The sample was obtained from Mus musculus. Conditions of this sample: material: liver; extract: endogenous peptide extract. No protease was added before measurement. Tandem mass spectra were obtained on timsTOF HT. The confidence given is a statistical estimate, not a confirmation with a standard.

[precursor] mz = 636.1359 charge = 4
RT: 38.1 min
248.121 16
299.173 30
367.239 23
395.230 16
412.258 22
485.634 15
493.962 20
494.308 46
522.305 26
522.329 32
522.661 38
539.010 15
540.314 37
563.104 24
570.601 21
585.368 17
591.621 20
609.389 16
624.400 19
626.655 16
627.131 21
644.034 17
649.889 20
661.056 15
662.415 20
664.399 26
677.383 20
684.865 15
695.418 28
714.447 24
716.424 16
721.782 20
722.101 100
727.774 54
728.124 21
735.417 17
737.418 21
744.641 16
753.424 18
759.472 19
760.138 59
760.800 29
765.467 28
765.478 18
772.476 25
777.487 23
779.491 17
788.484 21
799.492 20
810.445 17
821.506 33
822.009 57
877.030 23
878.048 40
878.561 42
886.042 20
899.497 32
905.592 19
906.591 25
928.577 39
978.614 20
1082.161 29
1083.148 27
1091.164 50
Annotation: 248.121 [y(3)], 299.173 [b(3)], 395.230 [b(4)-NH3], 412.258 [b(4)], 522.305 [b(5)-H2O], 540.314 [b(5)], 649.889 [b(12)-H2O^2], 664.399 [internal PEKPIV], 714.447 [b(13)-NH3^2], 727.774 [b(20)^3], 765.467 [b(21)^3], 772.476 [b(14)^2], 822.009 [b(15)^2], 899.497 [y(9)], 1082.161 [b(20)-H2O^2], 1091.164 [b(20)^2]
Potential peptides:
  QGLLQPEKPIVLKVVPRDAVITGA - 45%
  QGILQPEKPIVLKVVPRDAVITGA - 45%
Leucine and isoleucine cannot be told apart here.
Observed mass: 2540.514 Da